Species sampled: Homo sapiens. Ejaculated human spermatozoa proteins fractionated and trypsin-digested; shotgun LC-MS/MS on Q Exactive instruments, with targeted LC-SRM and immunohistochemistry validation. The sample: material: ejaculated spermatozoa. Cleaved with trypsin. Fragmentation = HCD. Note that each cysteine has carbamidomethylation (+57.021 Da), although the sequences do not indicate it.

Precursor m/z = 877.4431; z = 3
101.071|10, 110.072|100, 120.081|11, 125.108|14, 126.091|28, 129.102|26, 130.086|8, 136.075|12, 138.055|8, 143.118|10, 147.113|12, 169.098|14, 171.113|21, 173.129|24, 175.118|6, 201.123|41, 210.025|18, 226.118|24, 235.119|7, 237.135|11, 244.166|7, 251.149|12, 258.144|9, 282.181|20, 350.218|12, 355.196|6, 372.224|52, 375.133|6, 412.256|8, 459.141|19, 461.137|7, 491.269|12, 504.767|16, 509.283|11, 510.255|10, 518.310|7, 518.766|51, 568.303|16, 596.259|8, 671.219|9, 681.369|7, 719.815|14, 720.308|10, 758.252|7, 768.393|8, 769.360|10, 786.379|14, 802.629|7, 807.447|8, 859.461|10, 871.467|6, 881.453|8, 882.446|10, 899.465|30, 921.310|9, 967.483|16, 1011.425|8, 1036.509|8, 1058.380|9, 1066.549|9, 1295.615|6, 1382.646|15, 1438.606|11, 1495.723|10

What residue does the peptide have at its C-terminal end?
That is lysine (K).

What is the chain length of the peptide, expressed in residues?
Peptide length = 22 residues.

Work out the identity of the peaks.
ion	m/z
y1	147.113
y3	372.224
y4	509.283
y7	807.447
y8	967.483
y9	1066.549
y11	1295.615
y12	1382.646
y13	1495.723
b1	171.113
b3	412.256
b6	786.379
b7	899.465
b8++	518.766
b9++	568.303
y1-H2O	129.102
y1-NH3	130.086
y2-NH3	258.144
y3-NH3	355.196
y4-H2O	491.269
b6-NH3	769.360
b7-H2O	881.453
b7-NH3	882.446
b8-NH3++	510.255
a1	143.118
a7	871.467
int IS-CO	173.129
int IS	201.123
int PQ	226.118
int HP	235.119
int HV	237.135
int LH	251.149
int LHV	350.218
int CVD	375.133
imm Q	101.071
imm H	110.072

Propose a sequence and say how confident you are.
[+42.0106]-KLQCVDLHVISNDVCAQVHPQK
Probability correct: 99%

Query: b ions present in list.
b1, b3, b6, b7, b8 and b9.

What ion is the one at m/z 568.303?
The ion b9++ gives the peak at m/z 568.303; it corresponds to the first 9 residues (KLQCVDLHV), charge 2+.